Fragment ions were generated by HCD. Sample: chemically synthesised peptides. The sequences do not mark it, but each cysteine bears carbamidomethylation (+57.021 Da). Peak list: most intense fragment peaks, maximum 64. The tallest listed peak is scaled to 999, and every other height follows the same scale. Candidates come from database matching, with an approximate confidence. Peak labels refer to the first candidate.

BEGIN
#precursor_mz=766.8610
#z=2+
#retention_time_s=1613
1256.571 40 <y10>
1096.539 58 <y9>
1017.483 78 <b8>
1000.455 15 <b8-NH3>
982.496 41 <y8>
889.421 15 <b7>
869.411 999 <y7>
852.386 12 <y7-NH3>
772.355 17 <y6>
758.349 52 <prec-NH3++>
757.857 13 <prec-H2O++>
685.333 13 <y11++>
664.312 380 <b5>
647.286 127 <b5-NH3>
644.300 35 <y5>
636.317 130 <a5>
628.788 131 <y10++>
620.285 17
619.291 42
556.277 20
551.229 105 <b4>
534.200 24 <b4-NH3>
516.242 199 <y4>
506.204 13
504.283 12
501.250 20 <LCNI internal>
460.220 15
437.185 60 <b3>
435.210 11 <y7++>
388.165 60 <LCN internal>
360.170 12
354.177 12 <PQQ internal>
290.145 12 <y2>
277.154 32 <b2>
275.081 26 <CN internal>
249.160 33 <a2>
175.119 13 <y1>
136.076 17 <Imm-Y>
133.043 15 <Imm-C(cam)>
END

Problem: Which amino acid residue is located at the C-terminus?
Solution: R (arginine).

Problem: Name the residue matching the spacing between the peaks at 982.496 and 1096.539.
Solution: The observed gap, 114.043, agrees with the residue mass of asparagine (N), 114.043.

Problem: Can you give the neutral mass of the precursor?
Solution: Result 1531.707 Da; calc: (m/z − 1.00728) × 2.

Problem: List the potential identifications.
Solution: YLCNIPQQPEDR
Confidence in the match: 0.99

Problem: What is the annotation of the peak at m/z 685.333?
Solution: That peak, m/z 685.333, is y11++: the last 11 residues (LCNIPQQPEDR), charge 2+.

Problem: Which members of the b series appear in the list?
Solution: b2, b3, b4, b5, b7 and b8.

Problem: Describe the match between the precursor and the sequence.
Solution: Error -1.0 ppm vs. calculated m/z 766.8617.

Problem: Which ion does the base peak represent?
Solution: For m/z 869.411, the assignment is y7: the last 7 residues (PQQPEDR), charge 1+.